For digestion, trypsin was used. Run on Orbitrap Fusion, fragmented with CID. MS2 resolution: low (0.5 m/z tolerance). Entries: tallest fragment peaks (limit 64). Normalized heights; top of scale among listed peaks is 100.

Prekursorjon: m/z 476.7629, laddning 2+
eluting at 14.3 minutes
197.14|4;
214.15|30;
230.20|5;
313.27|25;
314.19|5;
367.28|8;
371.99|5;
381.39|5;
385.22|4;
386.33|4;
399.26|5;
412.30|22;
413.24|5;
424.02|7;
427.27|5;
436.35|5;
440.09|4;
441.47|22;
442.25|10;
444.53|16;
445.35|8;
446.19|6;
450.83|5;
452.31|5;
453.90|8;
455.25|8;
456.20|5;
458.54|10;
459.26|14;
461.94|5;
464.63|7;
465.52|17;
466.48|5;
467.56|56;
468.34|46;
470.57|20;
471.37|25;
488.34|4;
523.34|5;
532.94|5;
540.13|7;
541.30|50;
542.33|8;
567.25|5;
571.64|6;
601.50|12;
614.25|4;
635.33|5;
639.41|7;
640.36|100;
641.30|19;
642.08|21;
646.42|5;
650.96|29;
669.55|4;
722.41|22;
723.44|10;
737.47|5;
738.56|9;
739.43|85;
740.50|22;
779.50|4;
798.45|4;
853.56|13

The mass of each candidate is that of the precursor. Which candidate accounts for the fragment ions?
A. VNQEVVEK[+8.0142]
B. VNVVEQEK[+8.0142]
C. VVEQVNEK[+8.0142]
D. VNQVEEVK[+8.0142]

Option B. The number of matched b and y ions is 7 for A, 10 for B, 6 for C and 6 for D.

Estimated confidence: 99%
Identified fragments: 197.14 is b2-NH3 | 214.15 is b2 | 313.27 is b3 | 412.30 is y3 or b4 | 427.27 is y7²⁺ | 467.56 is p-H2O²⁺ | 541.30 is y4 | 542.33 is y4+i | 640.36 is y5 | 641.30 is y5+i | 722.41 is y6-NH3 | 723.44 is y6-NH3+i | 739.43 is y6 | 740.50 is y6+i | 798.45 is b7 | 853.56 is y7